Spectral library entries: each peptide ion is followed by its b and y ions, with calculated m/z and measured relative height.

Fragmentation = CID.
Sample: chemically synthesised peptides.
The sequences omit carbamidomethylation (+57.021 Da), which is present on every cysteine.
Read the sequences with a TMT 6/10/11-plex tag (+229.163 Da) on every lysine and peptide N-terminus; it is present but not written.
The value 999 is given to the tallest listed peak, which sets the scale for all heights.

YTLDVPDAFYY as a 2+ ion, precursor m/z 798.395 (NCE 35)
[345.145 300] y2;
[393.234 10] b1;
[492.213 60] y3;
[494.281 10] b2;
[563.250 10] y4;
[607.365 40] b3;
[722.392 50] b4;
[775.330 739] y6;
[821.461 999] b5;
[874.398 30] y7;
[989.425 30] y8;
[1033.540 30] b7;
[1104.578 290] b8;
[1251.646 659] b9

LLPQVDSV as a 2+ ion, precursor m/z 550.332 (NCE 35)
[205.118 154] y2;
[320.145 282] y3;
[343.254 103] b1;
[419.214 179] y4;
[456.338 999] b2;
[644.325 692] y6;
[681.450 589] b4;
[757.409 51] y7;
[780.518 692] b5;
[895.545 512] b6;
[982.577 51] b7

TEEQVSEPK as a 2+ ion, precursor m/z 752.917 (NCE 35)
[331.218 50] b1;
[376.276 90] y1;
[460.260 170] b2;
[473.328 999] y2;
[587.811 10] y8^2;
[589.303 210] b3;
[602.371 60] y3;
[689.403 350] y4;
[717.362 290] b4;
[788.472 180] y5;
[816.430 290] b5;
[903.462 130] b6;
[916.530 110] y6;
[1032.505 689] b7;
[1045.573 110] y7;
[1129.557 20] b8;
[1174.615 60] y8

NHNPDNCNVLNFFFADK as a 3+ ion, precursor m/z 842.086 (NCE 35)
[344.213 30] b1;
[355.208 20] y4^2;
[376.276 460] y1;
[404.201 30] b5^2;
[461.222 20] b6^2;
[481.272 90] b2;
[491.303 200] y2;
[502.276 20] y6^2;
[541.238 120] b7^2;
[559.298 10] y7^2;
[562.340 440] y3;
[595.315 320] b3;
[598.259 430] b8^2;
[615.840 20] y8^2;
[647.793 999] b9^2;
[692.368 40] b4;
[704.335 539] b10^2;
[709.408 799] y4;
[722.395 90] y10^2;
[761.357 979] b11^2;
[802.411 90] y11^2;
[807.395 180] b5;
[856.477 629] y5;
[859.432 100] y12^2;
[908.425 709] b13^2;
[921.438 80] b6;
[965.472 100] y14^2;
[981.960 490] b14^2;
[1003.545 310] y6;
[1017.478 410] b15^2;
[1022.493 30] y15^2;
[1074.992 180] b16^2;
[1081.468 30] b7;
[1091.023 30] y16^2;
[1117.588 330] y7;
[1195.511 20] b8;
[1230.672 190] y8;
[1294.580 70] b9;
[1329.740 20] y9;
[1407.664 30] b10

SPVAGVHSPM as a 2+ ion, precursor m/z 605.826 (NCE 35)
[247.111 90] y2;
[317.202 20] b1;
[334.143 50] y3;
[439.258 250] b7^2;
[447.729 20] y9^2;
[471.202 50] y4;
[482.774 999] b8^2;
[513.323 60] b3;
[531.301 260] b9^2;
[570.270 40] y5;
[584.361 919] b4;
[627.292 10] y6;
[641.382 30] b5;
[698.329 10] y7;
[740.450 200] b6;
[797.397 20] y8;
[877.509 130] b7;
[894.450 30] y9;
[964.541 210] b8

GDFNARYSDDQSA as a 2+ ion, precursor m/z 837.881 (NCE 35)
[402.219 100] b2;
[445.738 20] b6^2;
[570.785 10] b8^2;
[628.299 200] b9^2;
[637.276 20] y11^2;
[663.330 30] b4;
[685.812 999] b10^2;
[734.367 30] b5;
[749.842 30] b11^2;
[785.295 70] y7;
[793.358 80] b12^2;
[890.468 20] b6;
[1273.544 70] y11;
[1370.617 10] b10

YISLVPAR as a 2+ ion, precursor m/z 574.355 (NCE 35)
[175.119 130] y1;
[343.209 210] y3;
[393.234 380] b1;
[442.277 90] y4;
[506.318 240] b2;
[555.361 100] y5;
[593.350 140] b3;
[642.393 380] y6;
[706.434 450] b4;
[755.477 460] y7;
[805.502 999] b5;
[902.555 30] b6;
[973.592 230] b7

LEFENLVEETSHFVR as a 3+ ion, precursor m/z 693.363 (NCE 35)
[274.187 50] y2;
[279.661 30] y4^2;
[323.177 20] y5^2;
[343.254 60] b1;
[373.701 70] y6^2;
[421.256 210] y3;
[438.222 70] y7^2;
[472.297 170] b2;
[502.743 170] y8^2;
[552.278 140] y9^2;
[558.315 280] y4;
[608.820 30] y10^2;
[619.365 180] b3;
[645.347 350] y5;
[665.841 140] y11^2;
[730.362 30] y12^2;
[746.394 400] y6;
[748.408 230] b4;
[803.897 20] y13^2;
[829.417 100] b12^2;
[862.451 999] b5;
[868.418 40] y14^2;
[875.437 420] y7;
[902.951 200] b13^2;
[952.486 350] b14^2;
[975.535 669] b6;
[1004.480 959] y8;
[1074.603 290] b7;
[1103.548 230] y9;
[1203.646 70] b8;
[1216.632 10] y10;
[1332.688 30] b9;
[1433.736 20] b10;
[1520.768 20] b11

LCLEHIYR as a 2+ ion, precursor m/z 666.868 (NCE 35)
[338.182 70] y2;
[343.254 150] b1;
[441.739 869] b5^2;
[451.266 50] y3;
[498.281 260] b6^2;
[503.285 150] b2;
[579.813 150] b7^2;
[588.325 929] y4;
[616.369 150] b3;
[717.368 220] y5;
[745.412 999] b4;
[830.452 140] y6;
[882.471 390] b5;
[990.483 420] y7;
[995.555 260] b6;
[1158.618 270] b7